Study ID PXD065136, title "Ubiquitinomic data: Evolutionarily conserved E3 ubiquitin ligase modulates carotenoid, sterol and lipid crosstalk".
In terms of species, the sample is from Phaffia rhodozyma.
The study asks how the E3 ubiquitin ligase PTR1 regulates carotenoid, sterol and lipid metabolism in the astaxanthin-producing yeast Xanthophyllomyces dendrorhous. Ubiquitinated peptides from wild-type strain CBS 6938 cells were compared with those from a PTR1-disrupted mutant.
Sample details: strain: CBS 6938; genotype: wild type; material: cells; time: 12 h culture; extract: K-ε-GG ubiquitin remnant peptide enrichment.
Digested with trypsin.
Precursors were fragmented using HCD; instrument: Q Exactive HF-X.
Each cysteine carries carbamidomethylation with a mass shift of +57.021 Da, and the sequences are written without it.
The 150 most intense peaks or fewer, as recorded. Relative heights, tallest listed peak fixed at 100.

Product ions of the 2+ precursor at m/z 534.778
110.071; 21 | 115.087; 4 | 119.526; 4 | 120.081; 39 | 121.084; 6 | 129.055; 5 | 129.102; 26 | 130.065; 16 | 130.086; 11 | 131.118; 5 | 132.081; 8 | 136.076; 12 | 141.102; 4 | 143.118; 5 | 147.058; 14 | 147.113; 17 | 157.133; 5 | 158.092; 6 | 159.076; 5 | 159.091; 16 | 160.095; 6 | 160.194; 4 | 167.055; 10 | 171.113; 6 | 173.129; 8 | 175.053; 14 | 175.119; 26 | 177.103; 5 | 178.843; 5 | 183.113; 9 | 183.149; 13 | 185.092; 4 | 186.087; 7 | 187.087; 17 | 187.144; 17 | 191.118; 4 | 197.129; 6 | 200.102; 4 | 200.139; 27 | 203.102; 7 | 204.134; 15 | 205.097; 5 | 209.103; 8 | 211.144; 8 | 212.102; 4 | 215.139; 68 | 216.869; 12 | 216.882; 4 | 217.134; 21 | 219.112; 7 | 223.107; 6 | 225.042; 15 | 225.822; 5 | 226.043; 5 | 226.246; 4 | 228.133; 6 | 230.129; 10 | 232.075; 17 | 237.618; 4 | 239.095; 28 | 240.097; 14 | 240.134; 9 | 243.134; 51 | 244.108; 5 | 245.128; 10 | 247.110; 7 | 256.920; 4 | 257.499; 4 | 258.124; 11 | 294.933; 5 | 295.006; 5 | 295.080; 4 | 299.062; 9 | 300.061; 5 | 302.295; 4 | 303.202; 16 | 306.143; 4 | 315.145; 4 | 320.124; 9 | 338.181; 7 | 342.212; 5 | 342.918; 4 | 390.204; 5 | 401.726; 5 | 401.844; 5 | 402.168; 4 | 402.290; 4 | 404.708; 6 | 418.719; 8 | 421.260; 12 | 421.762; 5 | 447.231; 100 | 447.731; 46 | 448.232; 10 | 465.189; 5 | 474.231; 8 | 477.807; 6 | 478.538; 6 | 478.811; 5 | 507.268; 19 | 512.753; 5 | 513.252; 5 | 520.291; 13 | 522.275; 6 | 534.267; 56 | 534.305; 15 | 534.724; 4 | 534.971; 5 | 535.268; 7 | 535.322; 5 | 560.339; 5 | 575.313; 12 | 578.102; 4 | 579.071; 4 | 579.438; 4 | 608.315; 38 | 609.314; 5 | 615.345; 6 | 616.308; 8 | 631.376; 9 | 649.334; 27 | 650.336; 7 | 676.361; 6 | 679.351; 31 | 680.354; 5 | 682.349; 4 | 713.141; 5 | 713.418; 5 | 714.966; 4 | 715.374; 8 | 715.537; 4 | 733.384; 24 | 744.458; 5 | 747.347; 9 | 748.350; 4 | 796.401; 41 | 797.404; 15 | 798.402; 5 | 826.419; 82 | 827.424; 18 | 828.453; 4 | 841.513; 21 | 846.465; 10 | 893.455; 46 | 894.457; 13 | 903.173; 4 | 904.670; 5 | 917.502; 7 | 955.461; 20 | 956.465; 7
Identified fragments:
175.119 → y1
507.268 → y4
608.315 → y5
679.351 → y6
826.419 → y7
955.461 → y8
243.134 → b2
390.204 → b3
158.092 → y1-NH3
404.708 → y7-H2O++
215.139 → a2
306.143 → int TGF
120.081 → imm. F
121.084 → imm. F isotope
609.314 → y5 isotope
680.354 → y6 isotope
827.424 → y7 isotope
956.465 → y8 isotope
Peptide candidates: {"IEFATGFQR": "secure, 99%"}
Molecular formula: C49H73N13O14 | Monoisotopic mass: 1067.5400 Da | Share of listed intensity explained: 24% | Cleavages seen: 6 of 8 | Protein's organism: Phaffia rhodozyma | Observed mass: 1067.541 Da | Order not fixed by the main ion series: G6-Q8